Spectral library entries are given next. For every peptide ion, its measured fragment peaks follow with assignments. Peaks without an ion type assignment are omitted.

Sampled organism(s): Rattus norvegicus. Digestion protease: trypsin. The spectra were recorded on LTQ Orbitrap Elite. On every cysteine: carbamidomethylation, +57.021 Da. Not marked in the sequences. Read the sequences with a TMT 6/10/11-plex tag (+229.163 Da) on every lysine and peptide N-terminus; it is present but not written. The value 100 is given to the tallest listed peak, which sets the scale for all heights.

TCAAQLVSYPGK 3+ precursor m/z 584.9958
mz 874.468 abund 18 b6
mz 780.453 abund 9 y5
mz 761.382 abund 31 b5
mz 633.322 abund 24 b4
mz 562.290 abund 13 b3
mz 530.350 abund 39 y3
mz 491.253 abund 7 b2
mz 433.297 abund 18 y2
mz 376.276 abund 48 y1
mz 265.679 abund 15 y3++
mz 230.170 abund 100 whole tag
mz 136.076 abund 31 immonium Y
mz 101.071 abund 11 immonium Q
Confidence: confident